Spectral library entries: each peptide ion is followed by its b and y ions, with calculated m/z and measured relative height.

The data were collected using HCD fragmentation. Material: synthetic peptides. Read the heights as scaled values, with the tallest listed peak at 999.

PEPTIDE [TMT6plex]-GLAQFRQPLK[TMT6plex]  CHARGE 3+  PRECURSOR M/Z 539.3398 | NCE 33
245.184,20 [y2^2]
287.192,70 [b1]
293.710,260 [y3^2]
357.739,20 [y4^2]
376.276,360 [y1]
400.276,70 [b2]
435.790,40 [y5^2]
451.774,999 [b6^2]
471.313,190 [b3]
489.360,120 [y2]
515.803,290 [b7^2]
564.330,20 [b8^2]
586.413,579 [y3]
599.371,260 [b4]
608.872,60 [y8^2]
620.872,50 [b9^2]
714.471,100 [y4]
746.440,70 [b5]

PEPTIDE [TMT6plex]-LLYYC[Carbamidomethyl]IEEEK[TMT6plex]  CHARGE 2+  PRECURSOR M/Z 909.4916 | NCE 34
343.254,999 [b1]
376.276,500 [y1]
456.338,889 [b2]
505.318,330 [y2]
619.402,549 [b3]
634.361,280 [y3]
763.404,250 [y4]
782.465,240 [b4]
876.488,180 [y5]
942.496,170 [b5]
1036.518,210 [y6]
1055.580,90 [b6]
1184.622,100 [b7]
1199.582,240 [y7]
1313.665,80 [b8]
1362.645,180 [y8]
1442.708,50 [b9]
1475.729,120 [y9]

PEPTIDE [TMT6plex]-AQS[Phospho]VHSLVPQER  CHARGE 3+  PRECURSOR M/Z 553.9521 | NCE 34
175.119,270 [y1]
265.140,70 [y4^2]
301.207,60 [b1]
304.162,30 [y2]
416.699,90 [b5^2]
429.266,100 [b2]
432.220,40 [y3]
460.215,70 [b6^2]
483.262,180 [y8^2]
516.758,30 [b7^2]
529.273,999 [y4]
566.292,30 [b8^2]
628.341,310 [y5]
741.425,310 [y6]
828.457,679 [y7]
965.516,60 [y8]

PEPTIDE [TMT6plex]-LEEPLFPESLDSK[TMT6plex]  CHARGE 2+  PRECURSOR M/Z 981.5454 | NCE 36
343.254,290 [b1]
376.276,609 [y1]
463.308,879 [y2]
472.297,589 [b2]
502.777,30 [y7^2]
576.311,30 [y8^2]
578.335,190 [y3]
601.339,819 [b3]
681.379,10 [y10^2]
691.419,90 [y4]
698.392,220 [b4]
778.451,230 [y5]
811.476,460 [b5]
907.493,70 [y6]
958.545,500 [b6]
1004.546,999 [y7]
1151.615,260 [y8]
1184.640,70 [b8]
1264.699,60 [y9]
1271.672,30 [b9]
1361.751,430 [y10]
1384.756,20 [b10]
1490.794,60 [y11]
1499.783,100 [b11]
1586.815,30 [b12]
1619.837,50 [y12]

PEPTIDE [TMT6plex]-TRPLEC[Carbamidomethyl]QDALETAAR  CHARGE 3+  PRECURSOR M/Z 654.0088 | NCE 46
175.119,519 [y1]
244.163,30 [b2^2]
246.156,60 [y2]
317.193,80 [y3]
331.218,80 [b1]
349.232,30 [b4^2]
413.753,90 [b5^2]
418.241,260 [y4]
487.319,40 [b2]
493.768,60 [b6^2]
547.283,150 [y5]
557.797,70 [b7^2]
615.311,999 [b8^2]
650.829,280 [b9^2]
660.367,110 [y6]
707.372,60 [b10^2]
731.405,270 [y7]
771.893,20 [b11^2]
826.498,40 [b5]
846.432,90 [y8]
974.490,50 [y9]
986.529,10 [b6]
1134.521,40 [y10]
1229.615,100 [b8]
1263.563,30 [y11]
1300.652,30 [b9]
1473.700,30 [y13]

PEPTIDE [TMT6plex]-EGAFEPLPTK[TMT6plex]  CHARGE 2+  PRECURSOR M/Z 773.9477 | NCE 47
359.213,659 [b1]
376.276,619 [y1]
416.234,829 [b2]
477.323,200 [y2]
487.271,999 [b3]
574.376,659 [y3]
634.340,390 [b4]
687.460,50 [y4]
763.382,280 [b5]
784.513,50 [y5]
860.435,100 [b6]
973.519,20 [b7]

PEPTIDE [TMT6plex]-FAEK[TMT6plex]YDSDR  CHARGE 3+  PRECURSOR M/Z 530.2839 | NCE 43
175.119,999 [y1]
290.146,40 [y2]
377.178,589 [y3]
377.239,150 [b1]
448.276,100 [b2]
467.792,160 [b4^2]
492.205,40 [y4]
506.767,50 [y6^2]
549.323,70 [b5^2]
571.288,10 [y7^2]
577.318,90 [b3]
606.837,220 [b6^2]
650.353,20 [b7^2]
655.268,30 [y5]
707.866,120 [b8^2]

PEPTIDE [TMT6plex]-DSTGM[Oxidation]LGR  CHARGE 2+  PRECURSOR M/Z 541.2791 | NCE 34
175.119,999 [y1]
232.140,150 [y2]
345.197,959 [b1]
432.229,190 [b2]
492.260,60 [y4]
533.277,310 [b3]
549.281,90 [y5]
590.298,460 [b4]
650.329,70 [y6]
737.361,809 [y7]
850.418,240 [b6]
907.439,250 [b7]

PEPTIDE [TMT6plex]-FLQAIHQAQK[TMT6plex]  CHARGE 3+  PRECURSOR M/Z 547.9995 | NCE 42
376.276,370 [y1]
377.239,270 [b1]
420.748,50 [y5^2]
470.284,50 [b6^2]
490.323,360 [b2]
504.334,270 [y2]
534.314,40 [b7^2]
569.832,10 [b8^2]
575.371,519 [y3]
618.381,879 [b3]
689.418,999 [b4]
703.430,200 [y4]
802.502,320 [b5]
840.489,80 [y5]
939.561,10 [b6]
953.573,10 [y6]